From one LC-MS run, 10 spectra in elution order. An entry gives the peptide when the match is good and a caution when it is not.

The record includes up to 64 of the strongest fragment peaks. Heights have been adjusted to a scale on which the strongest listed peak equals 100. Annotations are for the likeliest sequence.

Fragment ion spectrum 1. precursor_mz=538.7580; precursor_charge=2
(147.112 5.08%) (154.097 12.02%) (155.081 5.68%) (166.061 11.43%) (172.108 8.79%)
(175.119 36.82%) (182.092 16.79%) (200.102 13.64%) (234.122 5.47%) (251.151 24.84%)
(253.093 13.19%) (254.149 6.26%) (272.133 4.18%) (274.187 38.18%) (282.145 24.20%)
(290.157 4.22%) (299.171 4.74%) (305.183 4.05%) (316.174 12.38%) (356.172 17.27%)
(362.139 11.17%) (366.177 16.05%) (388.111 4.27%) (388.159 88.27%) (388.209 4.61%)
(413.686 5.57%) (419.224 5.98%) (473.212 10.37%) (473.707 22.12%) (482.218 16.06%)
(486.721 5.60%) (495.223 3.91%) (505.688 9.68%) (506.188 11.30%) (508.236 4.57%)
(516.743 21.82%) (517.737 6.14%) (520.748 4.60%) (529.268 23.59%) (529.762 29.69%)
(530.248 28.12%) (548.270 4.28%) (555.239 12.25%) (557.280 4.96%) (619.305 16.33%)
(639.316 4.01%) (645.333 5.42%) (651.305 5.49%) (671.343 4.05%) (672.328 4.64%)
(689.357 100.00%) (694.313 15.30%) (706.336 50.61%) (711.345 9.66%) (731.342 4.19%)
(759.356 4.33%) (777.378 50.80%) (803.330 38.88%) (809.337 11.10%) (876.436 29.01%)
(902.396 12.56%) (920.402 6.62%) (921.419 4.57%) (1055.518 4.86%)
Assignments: no ion series assigned
Peptide call: unassigned

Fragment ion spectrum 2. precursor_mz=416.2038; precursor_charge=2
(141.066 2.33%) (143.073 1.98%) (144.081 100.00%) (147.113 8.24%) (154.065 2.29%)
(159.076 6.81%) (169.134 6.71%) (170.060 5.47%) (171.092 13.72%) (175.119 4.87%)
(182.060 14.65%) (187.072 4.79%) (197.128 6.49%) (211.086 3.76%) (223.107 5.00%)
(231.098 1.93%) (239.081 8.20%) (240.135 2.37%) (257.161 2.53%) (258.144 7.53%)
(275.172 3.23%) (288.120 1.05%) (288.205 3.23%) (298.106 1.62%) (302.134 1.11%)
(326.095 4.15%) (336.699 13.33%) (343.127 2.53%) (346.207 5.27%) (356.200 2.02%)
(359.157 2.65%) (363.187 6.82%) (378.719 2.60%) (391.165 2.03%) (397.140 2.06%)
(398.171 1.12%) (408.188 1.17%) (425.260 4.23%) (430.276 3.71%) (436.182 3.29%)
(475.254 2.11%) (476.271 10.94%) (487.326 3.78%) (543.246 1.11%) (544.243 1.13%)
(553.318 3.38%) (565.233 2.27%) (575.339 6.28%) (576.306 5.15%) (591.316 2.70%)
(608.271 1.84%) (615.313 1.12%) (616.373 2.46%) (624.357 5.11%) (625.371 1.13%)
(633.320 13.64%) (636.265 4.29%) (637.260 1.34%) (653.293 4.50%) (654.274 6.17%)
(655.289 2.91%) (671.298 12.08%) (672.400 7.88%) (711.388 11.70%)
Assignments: 175.119 y1, 576.306 y5, 633.320 y6, 343.127 b4, 257.161 y2-NH3, 615.313 y6-H2O, 326.095 b4-NH3
Peptide call: (pyro)-QSGSNTVR
Certainty: toss-up

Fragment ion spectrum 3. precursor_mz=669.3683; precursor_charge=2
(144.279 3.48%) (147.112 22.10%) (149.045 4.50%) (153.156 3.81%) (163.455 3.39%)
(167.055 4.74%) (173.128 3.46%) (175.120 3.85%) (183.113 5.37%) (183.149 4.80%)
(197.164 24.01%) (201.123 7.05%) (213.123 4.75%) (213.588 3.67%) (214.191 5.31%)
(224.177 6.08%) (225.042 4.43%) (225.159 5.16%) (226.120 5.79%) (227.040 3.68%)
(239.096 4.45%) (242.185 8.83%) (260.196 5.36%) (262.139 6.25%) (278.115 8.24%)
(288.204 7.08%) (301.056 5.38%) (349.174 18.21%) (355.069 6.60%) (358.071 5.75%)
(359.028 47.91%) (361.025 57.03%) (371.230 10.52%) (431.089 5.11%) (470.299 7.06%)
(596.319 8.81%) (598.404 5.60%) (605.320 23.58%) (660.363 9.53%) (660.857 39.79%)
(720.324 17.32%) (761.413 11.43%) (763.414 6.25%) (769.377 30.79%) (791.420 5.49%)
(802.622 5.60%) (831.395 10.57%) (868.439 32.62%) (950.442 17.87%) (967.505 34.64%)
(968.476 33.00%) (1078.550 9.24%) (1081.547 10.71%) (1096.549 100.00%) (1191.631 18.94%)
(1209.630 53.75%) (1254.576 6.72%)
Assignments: 147.112 y1, 967.505 y8, 1096.549 y9, 1209.630 y10, 605.320 y10²⁺, 242.185 b2, 371.230 b3, 1191.631 b10, 596.319 b10²⁺, 1078.550 y9-H2O, 224.177 b2-H2O, 225.159 b2-NH3, 214.191 a2, 660.363 prec-H2O²⁺, 660.857 prec-NH3²⁺, 173.128 internal LS-CO, 183.113 internal LS-H2O, 201.123 internal LS
Peptide call: KIENTYLSLEK
Certainty: long shot

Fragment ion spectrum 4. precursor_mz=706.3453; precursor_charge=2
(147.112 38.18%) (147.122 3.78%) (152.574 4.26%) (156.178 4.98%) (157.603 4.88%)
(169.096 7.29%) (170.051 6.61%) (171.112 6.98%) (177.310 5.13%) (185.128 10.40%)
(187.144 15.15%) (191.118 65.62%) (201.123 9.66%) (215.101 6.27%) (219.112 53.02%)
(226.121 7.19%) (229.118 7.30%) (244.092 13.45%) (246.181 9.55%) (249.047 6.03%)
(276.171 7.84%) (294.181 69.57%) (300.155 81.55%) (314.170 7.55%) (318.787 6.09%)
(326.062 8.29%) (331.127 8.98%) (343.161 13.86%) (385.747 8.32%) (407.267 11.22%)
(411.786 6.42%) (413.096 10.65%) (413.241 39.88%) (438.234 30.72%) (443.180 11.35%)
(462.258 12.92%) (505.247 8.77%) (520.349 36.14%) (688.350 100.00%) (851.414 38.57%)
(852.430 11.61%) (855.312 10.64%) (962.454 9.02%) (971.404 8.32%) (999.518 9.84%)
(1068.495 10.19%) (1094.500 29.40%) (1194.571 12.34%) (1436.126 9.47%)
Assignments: no ion series assigned
Peptide call: not identified

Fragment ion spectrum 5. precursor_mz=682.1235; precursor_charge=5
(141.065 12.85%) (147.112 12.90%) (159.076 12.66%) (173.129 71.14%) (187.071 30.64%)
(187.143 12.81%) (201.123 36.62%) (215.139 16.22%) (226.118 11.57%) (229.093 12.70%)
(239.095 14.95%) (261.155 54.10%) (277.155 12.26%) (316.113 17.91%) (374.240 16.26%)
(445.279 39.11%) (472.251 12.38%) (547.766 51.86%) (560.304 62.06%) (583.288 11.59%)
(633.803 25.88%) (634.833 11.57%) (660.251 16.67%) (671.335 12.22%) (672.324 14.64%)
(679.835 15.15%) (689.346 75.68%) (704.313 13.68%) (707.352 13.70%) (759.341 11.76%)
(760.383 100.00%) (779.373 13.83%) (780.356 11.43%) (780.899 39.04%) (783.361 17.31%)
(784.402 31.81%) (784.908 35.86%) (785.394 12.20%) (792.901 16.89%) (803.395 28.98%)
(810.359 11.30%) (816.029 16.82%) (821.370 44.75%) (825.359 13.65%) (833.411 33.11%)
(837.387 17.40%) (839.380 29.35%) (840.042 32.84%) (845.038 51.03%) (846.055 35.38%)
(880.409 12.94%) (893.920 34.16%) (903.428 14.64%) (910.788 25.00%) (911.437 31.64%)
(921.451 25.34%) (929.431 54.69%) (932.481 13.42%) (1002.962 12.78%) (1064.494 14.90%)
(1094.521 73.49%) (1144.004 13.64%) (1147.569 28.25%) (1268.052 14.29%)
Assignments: no ion series assigned
Peptide call: no peptide assigned

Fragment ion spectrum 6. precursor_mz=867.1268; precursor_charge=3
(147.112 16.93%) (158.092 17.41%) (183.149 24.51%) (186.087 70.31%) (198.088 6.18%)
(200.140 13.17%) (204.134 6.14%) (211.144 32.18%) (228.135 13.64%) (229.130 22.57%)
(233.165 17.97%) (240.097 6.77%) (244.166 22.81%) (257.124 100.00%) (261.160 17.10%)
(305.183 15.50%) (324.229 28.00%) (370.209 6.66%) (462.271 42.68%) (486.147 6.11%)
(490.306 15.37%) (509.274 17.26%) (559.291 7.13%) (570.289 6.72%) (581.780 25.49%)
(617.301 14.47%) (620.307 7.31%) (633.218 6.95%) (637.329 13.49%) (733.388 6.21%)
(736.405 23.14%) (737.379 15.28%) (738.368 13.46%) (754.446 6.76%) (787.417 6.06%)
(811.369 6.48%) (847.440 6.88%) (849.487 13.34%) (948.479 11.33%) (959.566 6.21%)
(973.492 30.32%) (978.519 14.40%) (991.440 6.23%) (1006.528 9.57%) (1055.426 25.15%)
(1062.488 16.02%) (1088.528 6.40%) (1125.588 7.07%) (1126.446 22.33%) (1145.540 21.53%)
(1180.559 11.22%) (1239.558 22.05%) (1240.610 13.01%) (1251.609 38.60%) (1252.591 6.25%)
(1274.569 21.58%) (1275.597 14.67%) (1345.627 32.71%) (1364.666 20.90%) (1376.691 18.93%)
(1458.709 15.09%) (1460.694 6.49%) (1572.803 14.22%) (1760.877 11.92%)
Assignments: 147.112 y1, 244.166 y2, 1088.528 y9, 1145.540 y10, 1274.569 y11, 1345.627 y12, 1458.709 y13, 186.087 b2, 257.124 b3, 370.209 b4, 240.097 b3-NH3, 158.092 a2, 229.130 a3, 324.229 internal LPI
Peptide call: NAALPILFSTLLAEGEHVFSNMPK
Certainty: very likely
Elemental formula: C119H187N29O34S
Error: +2.7 ppm
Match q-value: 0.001
Protein's organism: Bdellovibrio bacteriovorus

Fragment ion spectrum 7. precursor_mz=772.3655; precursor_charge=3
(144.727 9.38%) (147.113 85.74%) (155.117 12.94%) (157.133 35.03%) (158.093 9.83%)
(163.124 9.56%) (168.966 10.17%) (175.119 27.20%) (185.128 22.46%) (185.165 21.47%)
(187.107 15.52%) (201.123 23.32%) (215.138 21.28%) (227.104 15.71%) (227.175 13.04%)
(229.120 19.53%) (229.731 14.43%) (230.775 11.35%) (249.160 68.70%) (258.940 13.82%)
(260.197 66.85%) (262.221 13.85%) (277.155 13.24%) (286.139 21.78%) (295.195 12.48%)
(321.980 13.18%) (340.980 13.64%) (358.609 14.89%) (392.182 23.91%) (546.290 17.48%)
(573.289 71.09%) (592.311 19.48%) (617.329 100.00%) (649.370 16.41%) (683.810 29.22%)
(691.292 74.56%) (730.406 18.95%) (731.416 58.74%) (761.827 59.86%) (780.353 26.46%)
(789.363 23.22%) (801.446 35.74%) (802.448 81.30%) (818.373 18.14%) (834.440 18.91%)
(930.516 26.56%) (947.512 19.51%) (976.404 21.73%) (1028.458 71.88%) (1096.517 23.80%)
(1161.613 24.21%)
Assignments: no ion series assigned
Peptide call: no peptide assigned

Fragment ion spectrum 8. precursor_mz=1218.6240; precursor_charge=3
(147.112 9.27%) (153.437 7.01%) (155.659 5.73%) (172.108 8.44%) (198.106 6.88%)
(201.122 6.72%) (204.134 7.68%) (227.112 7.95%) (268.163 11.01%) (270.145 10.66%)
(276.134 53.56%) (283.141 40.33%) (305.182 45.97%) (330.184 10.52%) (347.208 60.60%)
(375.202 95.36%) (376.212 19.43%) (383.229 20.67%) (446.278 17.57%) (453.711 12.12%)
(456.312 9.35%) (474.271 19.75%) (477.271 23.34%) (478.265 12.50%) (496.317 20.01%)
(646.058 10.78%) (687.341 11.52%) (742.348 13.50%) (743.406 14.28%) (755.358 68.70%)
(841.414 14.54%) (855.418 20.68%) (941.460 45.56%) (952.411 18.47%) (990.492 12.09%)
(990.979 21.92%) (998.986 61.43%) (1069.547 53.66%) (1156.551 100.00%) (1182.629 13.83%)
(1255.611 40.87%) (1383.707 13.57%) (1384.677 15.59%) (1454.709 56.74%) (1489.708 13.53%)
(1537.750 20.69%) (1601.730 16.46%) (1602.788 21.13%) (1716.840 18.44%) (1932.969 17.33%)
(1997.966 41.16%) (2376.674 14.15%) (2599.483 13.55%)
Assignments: no ion series assigned
Peptide call: no reliable match

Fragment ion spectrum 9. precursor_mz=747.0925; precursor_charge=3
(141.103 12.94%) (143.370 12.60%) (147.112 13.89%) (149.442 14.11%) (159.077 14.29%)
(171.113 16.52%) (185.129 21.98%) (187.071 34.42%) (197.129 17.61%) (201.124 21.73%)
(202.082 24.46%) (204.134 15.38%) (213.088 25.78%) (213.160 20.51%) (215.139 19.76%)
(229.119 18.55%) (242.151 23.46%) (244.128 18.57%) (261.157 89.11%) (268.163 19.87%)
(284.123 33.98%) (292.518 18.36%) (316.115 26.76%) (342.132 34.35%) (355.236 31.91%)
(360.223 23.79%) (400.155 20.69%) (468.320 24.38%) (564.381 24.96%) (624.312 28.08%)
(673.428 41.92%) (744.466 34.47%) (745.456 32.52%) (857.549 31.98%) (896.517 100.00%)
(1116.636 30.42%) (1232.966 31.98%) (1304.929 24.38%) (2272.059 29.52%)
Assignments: no ion series assigned
Peptide call: unidentified

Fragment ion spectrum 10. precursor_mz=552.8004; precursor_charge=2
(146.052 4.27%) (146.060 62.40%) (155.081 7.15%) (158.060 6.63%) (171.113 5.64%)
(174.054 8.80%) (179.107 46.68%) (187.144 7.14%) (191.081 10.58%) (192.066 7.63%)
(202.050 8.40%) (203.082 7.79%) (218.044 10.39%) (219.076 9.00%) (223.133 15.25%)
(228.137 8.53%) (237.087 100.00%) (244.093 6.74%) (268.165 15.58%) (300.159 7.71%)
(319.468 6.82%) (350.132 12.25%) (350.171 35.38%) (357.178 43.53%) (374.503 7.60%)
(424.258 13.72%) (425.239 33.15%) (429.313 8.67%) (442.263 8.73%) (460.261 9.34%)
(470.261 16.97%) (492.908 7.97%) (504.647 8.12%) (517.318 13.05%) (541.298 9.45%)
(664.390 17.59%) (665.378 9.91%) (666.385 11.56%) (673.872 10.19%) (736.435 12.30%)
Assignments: no ion series assigned
Peptide call: no reliable match

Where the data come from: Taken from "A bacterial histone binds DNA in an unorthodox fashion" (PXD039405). Sample conditions: organism: Bdellovibrio bacteriovorus; material: cells; extract: whole cell extract; method: Q Exactive, HCD, 120 min gradient. The digestion used trypsin. The peptide ions were fragmented by HCD.